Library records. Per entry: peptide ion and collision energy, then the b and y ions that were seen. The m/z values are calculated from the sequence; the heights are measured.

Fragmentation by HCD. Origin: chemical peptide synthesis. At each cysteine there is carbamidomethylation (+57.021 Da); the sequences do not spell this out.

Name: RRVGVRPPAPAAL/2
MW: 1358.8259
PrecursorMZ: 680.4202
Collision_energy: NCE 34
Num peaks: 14
132.102 30 y1
203.139 27 y2
313.210 38 b2
371.229 159 y4
495.309 93 b9++
579.354 54 b11++
602.370 999 y12++
614.873 155 b12++
636.372 370 y7
724.469 107 b6
792.473 43 y8
948.562 62 y10
1047.631 312 y11
1203.732 82 y12

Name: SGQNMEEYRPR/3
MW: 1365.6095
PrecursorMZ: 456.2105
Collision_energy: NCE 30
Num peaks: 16
145.061 204 b2
175.119 47 y1
272.172 79 y2
273.119 37 b3
296.172 209 y4++
360.693 118 y5++
425.214 241 y6++
428.273 9 y3
490.735 362 y7++
547.756 999 y8++
591.336 39 y4
611.785 369 y9++
640.296 399 y10++
720.379 15 y5
849.421 10 y6
980.462 8 y7

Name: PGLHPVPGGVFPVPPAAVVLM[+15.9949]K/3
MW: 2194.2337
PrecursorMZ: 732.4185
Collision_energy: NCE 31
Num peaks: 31
147.113 22 y1
155.081 10 b2
268.166 13 b3
294.148 14 y2
405.224 55 b4
406.724 37 b9++
407.232 26 y3
422.752 86 y8++
456.259 84 b10++
471.278 999 y9++
502.277 9 b5
506.301 26 y4
529.793 127 b11++
569.339 21 y11++
578.319 117 b12++
601.346 110 b6
605.369 15 y5
627.853 14 b13++
642.873 22 y12++
676.406 18 y6
698.398 18 b7
747.443 22 y7
755.420 9 b8
812.441 87 b9
844.496 92 y8
911.510 312 b10
941.549 443 y9
1040.617 17 y10
1058.578 292 b11
1137.670 81 y11
1254.699 145 b13

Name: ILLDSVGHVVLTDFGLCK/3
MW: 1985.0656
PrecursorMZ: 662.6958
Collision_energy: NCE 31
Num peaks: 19
147.113 50 y1
227.175 448 b2
307.143 103 y2
467.771 39 b9++
477.242 40 y8++
477.249 40 y4
624.317 145 y5
644.840 39 y11++
722.884 36 y13++
739.344 48 y6
766.401 121 y14++
823.914 256 y15++
840.392 65 y7
880.456 999 y16++
936.998 317 y17++
953.476 138 y8
1052.544 160 y9
1151.613 93 y10
1345.693 66 y12

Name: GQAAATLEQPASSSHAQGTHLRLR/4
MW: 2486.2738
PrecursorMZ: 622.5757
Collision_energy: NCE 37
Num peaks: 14
175.119 383 y1
186.087 999 b2
257.124 533 b3
288.203 74 y2
328.162 127 b4
526.310 135 y9++
638.355 111 y11++
681.871 68 y12++
725.387 215 y13++
742.373 167 b8
760.906 209 y14++
809.432 919 y15++
873.461 154 y16++
937.983 170 y17++

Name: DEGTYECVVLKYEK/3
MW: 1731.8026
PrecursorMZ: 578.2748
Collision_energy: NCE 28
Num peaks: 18
147.113 119 y1
245.077 548 b2
276.155 26 y2
302.098 69 b3
390.237 21 y6++
403.146 41 b4
439.219 77 y3
519.786 108 y8++
567.314 76 y4
584.308 184 y9++
665.839 351 y10++
680.398 73 y5
716.363 129 y11++
744.874 999 y12++
779.466 86 y6
878.535 45 y7
1038.565 52 y8
1167.608 33 y9

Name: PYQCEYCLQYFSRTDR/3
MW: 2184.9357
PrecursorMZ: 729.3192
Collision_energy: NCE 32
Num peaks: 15
175.119 297 y1
261.123 367 b2
389.182 207 b3
391.194 54 y3
391.201 54 y6++
472.733 46 y7++
536.762 42 y8++
549.213 37 b4
593.304 65 y9++
673.320 214 y10++
754.851 364 y11++
819.372 322 y12++
899.388 962 y13++
963.417 999 y14++
1044.949 663 y15++

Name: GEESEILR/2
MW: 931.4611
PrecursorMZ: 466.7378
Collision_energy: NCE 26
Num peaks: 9
175.119 496 y1
187.071 726 b2
288.203 274 y2
316.114 128 b3
401.287 262 y3
438.227 133 y7++
530.330 136 y4
617.362 759 y5
746.404 999 y6

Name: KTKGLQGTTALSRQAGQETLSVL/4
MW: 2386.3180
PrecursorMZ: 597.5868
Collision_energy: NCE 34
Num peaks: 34
132.102 999 y1
230.150 84 b2
231.170 364 y2
318.202 45 y3
357.219 28 b7++
358.245 42 b3
407.743 88 b8++
448.265 55 b13+++
458.267 126 b9++
490.951 50 b14+++
493.785 203 b10++
514.630 120 b15+++
528.350 48 b5
533.637 181 b16+++
550.327 156 b11++
576.323 321 b17+++
593.843 70 b12++
619.338 368 b18+++
653.020 226 b19+++
656.409 70 b6
671.894 137 b13++
701.388 88 y13++
720.066 53 y21+++
735.923 123 b14++
736.907 39 y14++
771.442 374 b15++
787.431 44 y15++
799.952 322 b16++
863.982 562 b17++
915.526 68 b9
928.503 626 b18++
979.027 258 b19++
1035.569 44 b20++
1079.595 38 y21++

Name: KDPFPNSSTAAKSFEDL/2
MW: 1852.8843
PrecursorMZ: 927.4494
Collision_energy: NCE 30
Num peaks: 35
132.102 75 y1
244.129 608 b2
247.129 133 y2
341.182 109 b3
376.171 90 y3
488.250 795 b4
523.240 63 y4
610.272 85 y5
666.333 172 b13++
683.828 637 y13++
699.346 102 b6
738.367 264 y6
739.867 154 b14++
757.362 392 y14++
786.378 61 b7
804.389 261 b15++
805.888 661 y15++
809.404 241 y7
861.902 491 b16++
863.402 114 y16++
873.410 128 b8
880.441 78 y8
974.458 124 b9
981.489 106 y9
1045.495 218 b10
1068.521 145 y10
1116.532 371 b11
1155.553 119 y11
1244.627 277 b12
1269.596 78 y12
1331.659 72 b13
1366.649 999 y13
1513.717 78 y14
1610.770 192 y15
1725.797 63 y16

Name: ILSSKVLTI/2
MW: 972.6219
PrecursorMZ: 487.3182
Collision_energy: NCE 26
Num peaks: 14
132.102 231 y1
227.175 485 b2
233.150 106 y2
314.207 27 b3
421.771 30 b8++
430.776 26 y8++
529.334 21 b5
573.397 20 y5
628.403 47 b6
660.429 59 y6
741.487 52 b7
747.461 999 y7
842.535 85 b8
860.545 210 y8

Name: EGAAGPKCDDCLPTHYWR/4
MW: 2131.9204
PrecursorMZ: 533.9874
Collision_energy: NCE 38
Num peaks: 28
175.119 111 y1
187.071 41 b2
258.108 17 b3
287.145 12 y6+++
331.164 195 y4++
361.198 111 y2
381.688 61 y5++
430.214 244 y6++
486.756 52 y7++
501.203 28 b10++
524.262 263 y3
550.910 19 y12+++
566.771 23 y8++
583.261 29 y13+++
602.268 46 y14+++
624.285 14 y9++
625.947 5 y15+++
661.320 269 y4
681.798 22 y10++
686.287 5 b13++
761.814 46 y11++
762.368 214 y5
825.861 34 y12++
859.421 999 y6
972.505 57 y7
1132.536 21 y8
1247.563 12 y9
1362.590 5 y10